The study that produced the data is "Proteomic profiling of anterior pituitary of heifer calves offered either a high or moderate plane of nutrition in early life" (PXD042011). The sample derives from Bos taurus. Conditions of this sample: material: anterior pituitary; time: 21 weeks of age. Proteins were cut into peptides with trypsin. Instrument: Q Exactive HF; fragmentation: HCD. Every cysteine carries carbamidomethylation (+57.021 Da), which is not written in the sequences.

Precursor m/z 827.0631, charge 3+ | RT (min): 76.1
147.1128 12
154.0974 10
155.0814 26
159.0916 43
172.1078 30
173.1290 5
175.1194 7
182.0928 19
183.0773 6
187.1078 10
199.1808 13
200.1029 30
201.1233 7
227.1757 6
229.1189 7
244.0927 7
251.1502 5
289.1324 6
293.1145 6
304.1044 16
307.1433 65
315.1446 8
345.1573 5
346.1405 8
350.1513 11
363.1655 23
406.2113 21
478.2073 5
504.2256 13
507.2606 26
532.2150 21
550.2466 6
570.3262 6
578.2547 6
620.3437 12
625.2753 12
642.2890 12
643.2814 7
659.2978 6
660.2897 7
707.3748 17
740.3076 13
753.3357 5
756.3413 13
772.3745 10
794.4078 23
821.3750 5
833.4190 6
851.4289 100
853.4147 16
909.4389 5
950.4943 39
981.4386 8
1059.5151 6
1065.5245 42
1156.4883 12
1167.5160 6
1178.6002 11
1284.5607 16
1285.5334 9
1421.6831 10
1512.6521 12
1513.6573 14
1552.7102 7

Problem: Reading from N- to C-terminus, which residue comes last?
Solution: Lysine, i.e. K.

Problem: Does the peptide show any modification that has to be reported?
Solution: Negative.

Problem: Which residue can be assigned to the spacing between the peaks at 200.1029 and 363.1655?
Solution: Subtraction gives 163.0626, which matches the residue mass of tyrosine (Y) (163.0633).

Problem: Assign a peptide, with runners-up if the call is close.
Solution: QAYWQIHMDQLDVGSSLTVCK - high, 99%

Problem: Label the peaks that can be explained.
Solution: 851.4289 (y8); 307.1433 (y2); 159.0916 (immonium W); 1065.5245 (y10); 950.4943 (y9); 200.1029 (b2); 172.1078 (a2); 507.2606 (y4); 794.4078 (y7); 363.1655 (b3); 406.2113 (y3); 532.2150 (b4-NH3); 182.0928 (b2-H2O); 707.3748 (y6); 1513.6573 (b12-NH3 13C); 756.3413 (b12-H2O²⁺); 1156.4883 (b9-NH3); 1512.6521 (b12-NH3); 642.2890 (b10-H2O²⁺); 620.3437 (y5); 147.1128 (y1); 1178.6002 (y11); 350.1513 (internal-YW); 772.3745 (b6-H2O); 1421.6831 (y13); 315.1446 (internal-WQ); 346.1405 (b3-NH3); 229.1189 (internal-LD); 201.1233 (internal-SL); 244.0927 (internal-DQ); 183.0773 (b2-NH3); 578.2547 (b9-H2O²⁺); 659.2978 (b5-H2O); 289.1324 (y2-H2O); 833.4190 (y8-H2O); 251.1502 (internal-IH); 345.1573 (b3-H2O); 173.1290 (internal-SL-CO); 909.4389 (b7-H2O); 478.2073 (internal-YWQ)

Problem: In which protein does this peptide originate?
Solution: Cathepsin D (CTSD, P80209), residues 245 to 265; number of other genes with the same peptide: 1.